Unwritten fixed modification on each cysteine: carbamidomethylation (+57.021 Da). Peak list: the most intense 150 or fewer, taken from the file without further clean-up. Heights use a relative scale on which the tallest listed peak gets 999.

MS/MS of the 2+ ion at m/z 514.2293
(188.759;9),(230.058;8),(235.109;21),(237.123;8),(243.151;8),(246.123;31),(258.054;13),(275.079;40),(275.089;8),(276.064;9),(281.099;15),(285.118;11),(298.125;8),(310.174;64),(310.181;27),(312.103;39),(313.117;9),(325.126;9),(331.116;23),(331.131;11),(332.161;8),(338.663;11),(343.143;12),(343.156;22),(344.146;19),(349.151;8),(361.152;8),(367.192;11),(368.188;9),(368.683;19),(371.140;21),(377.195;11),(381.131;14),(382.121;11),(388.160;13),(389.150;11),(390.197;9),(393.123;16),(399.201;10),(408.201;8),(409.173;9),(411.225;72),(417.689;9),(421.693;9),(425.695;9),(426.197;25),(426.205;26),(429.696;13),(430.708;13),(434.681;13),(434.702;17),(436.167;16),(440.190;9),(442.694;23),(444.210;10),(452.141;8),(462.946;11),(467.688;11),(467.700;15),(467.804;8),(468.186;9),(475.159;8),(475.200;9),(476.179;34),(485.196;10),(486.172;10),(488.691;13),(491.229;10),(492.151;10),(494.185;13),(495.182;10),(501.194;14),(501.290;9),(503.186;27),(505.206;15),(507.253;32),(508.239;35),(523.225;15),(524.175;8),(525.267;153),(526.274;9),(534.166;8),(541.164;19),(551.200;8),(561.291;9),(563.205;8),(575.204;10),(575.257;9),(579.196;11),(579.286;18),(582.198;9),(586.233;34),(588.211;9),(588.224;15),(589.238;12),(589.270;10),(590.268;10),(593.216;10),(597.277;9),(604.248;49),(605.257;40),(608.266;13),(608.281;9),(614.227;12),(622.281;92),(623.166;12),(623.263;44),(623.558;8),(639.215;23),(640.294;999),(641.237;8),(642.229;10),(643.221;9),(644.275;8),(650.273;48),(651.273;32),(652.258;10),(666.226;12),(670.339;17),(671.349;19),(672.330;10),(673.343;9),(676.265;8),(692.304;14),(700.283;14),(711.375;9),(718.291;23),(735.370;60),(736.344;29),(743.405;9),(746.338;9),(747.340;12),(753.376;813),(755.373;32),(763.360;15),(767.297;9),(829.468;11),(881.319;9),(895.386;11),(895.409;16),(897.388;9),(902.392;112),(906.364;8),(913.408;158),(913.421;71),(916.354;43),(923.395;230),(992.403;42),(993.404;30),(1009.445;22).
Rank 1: NCIDNTYK
Posterior probability: 99%
Elemental formula: C42H66N12O16S
Calculated mass: 1026.4440 Da
Error: +0.0 ppm
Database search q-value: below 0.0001
Residues the ladder does not order: Y7-K8
Annotated peaks:
258.054	b2-NH3
275.079	b2
310.174	y2
368.188	y6-H2O++
368.683	y6-NH3++
371.140	b3-NH3
377.195	y6++
388.160	b3
389.150	internal CID
411.225	y3
444.210	internal IDNT
475.200	a4
486.172	b4-NH3
494.185	internal DNTY
503.186	b4
507.253	y4-H2O
508.239	y4-NH3
525.267	y4
526.274	y4 M+1
622.281	y5-H2O
623.263	y5-NH3
640.294	y5
700.283	b6-H2O
718.291	b6
735.370	y6-H2O
736.344	y6-NH3
753.376	y6
895.409	y7-H2O
913.408	y7

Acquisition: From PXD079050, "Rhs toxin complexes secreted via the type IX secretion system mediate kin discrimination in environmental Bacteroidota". Material from Chryseobacterium nematophagum was analysed. Recorded for this sample: material: culture supernatant (secreted proteins); genotype: wild type; time: overnight culture; extract: TCA precipitation. The sample was digested using trypsin. Instrument | timsTOF HT.